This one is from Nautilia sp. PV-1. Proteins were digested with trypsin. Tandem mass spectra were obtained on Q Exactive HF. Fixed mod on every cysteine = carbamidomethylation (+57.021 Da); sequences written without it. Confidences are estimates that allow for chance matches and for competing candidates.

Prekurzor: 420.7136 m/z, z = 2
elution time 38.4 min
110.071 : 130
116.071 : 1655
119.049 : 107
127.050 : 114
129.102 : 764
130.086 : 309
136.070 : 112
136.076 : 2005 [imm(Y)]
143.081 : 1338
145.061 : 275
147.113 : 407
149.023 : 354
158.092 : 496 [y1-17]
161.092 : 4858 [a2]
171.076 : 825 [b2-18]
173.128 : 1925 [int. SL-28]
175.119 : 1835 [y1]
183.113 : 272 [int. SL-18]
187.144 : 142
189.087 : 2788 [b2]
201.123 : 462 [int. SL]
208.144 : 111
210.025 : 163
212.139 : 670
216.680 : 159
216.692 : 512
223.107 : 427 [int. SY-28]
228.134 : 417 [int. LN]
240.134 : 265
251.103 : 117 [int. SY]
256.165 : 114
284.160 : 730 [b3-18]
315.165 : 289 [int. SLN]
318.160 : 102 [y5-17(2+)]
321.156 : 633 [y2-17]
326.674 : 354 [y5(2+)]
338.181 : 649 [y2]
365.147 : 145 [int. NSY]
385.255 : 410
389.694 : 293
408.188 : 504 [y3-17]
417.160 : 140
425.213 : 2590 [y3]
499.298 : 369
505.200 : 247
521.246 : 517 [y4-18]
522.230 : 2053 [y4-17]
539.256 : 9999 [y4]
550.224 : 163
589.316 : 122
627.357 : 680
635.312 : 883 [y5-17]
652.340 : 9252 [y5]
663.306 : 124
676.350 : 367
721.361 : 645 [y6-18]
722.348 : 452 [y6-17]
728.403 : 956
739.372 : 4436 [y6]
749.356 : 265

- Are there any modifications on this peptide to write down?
  None to report.

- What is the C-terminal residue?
  R = arginine.

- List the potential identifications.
  TSLNSYR - 0.99

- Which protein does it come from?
  2-dehydro-3-deoxyphosphooctonate aldolase (kdsA, B9L728, Nautilia profundicola), residues 44 to 50.

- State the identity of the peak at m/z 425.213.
  At m/z 425.213: y3, corresponding to the last 3 residues (SYR), charge 1+.